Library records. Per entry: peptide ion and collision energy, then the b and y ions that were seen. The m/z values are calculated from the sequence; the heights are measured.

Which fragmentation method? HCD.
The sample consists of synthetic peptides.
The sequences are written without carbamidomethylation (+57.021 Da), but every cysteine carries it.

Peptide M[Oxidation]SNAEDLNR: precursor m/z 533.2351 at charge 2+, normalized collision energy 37
175.119 999 y(1)+
235.075 444 b(2)+
289.162 221 y(2)+
349.118 134 b(3)+
402.246 718 y(3)+
420.155 86 b(4)+
517.273 857 y(4)+
646.315 796 y(5)+
717.353 832 y(6)+
831.396 590 y(7)+
918.428 389 y(8)+

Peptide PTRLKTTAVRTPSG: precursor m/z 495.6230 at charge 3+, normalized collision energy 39
163.071 208 y(2)+
199.108 435 b(2)+
260.124 365 y(3)+
298.698 306 b(5)++
355.209 266 b(3)+
517.273 281 y(5)+
596.388 728 b(5)+
616.341 615 y(6)+
687.378 999 y(7)+
694.404 521 y(13)++
788.426 776 y(8)+
889.474 269 y(9)+

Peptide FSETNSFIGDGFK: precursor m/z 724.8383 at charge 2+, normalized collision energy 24
147.113 117 y(1)+
235.108 523 b(2)+
294.181 46 y(2)+
351.203 290 y(3)+
364.150 159 b(3)+
465.198 192 b(4)+
466.230 89 y(4)+
492.743 17 y(9)++
523.251 999 y(5)+
543.267 63 y(10)++
579.241 108 b(5)+
607.788 148 y(11)++
636.335 548 y(6)+
651.304 130 y(12)++
666.273 75 b(6)+
783.404 552 y(7)+
813.341 52 b(7)+
870.436 634 y(8)+
926.425 59 b(8)+
983.447 8 b(9)+
984.479 718 y(9)+
1085.526 886 y(10)+
1098.474 30 b(10)+
1155.495 10 b(11)+
1214.569 493 y(11)+
1301.601 299 y(12)+

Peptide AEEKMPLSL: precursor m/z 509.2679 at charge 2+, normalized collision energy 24
132.102 360 y(1)+
201.087 570 b(2)+
219.134 999 y(2)+
295.136 5 b(5)++
330.130 63 b(3)+
332.218 19 y(3)+
343.663 100 b(6)++
400.205 52 b(7)++
409.228 7 y(7)++
429.271 239 y(4)+
443.721 220 b(8)++
458.225 82 b(4)+
473.749 43 y(8)++
560.311 81 y(5)+
589.265 255 b(5)+
688.406 141 y(6)+
799.402 928 b(7)+
817.449 708 y(7)+
886.434 401 b(8)+
946.491 25 y(8)+

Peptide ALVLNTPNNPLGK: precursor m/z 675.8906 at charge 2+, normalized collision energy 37
147.113 28 y(1)+
185.128 999 b(2)+
204.134 193 y(2)+
284.197 448 b(3)+
317.218 46 y(3)+
370.208 34 y(7)++
397.281 21 b(4)+
414.271 508 y(4)+
420.732 12 y(8)++
528.314 115 y(5)+
642.357 48 y(6)+
739.410 446 y(7)+
840.457 130 y(8)+
954.500 146 y(9)+
1067.584 89 y(10)+
1166.653 23 y(11)+

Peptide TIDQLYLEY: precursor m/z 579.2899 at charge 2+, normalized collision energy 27
182.081 999 y(1)+
215.139 53 b(2)+
311.124 66 y(2)+
330.166 31 b(3)+
458.225 46 b(4)+
571.309 120 b(5)+
734.372 119 b(6)+
847.456 54 b(7)+
976.499 67 b(8)+

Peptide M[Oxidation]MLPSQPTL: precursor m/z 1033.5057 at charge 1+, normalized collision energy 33
233.150 141 y(2)+
279.083 999 b(2)+
330.202 560 y(3)+
392.167 917 b(3)+
458.261 84 y(4)+
489.220 50 b(4)+
576.252 60 b(5)+
642.346 607 y(6)+
704.311 277 b(6)+
755.430 257 y(7)+

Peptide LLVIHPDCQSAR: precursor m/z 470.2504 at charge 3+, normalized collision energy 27
175.119 48 y(1)+
227.175 253 b(2)+
326.244 26 b(3)+
333.188 29 y(3)+
417.182 114 y(7)++
485.712 584 y(8)++
542.254 165 y(9)++
591.788 872 y(10)++
621.277 74 y(5)+
648.330 561 y(11)++
736.304 47 y(6)+
833.357 999 y(7)+
970.416 136 y(8)+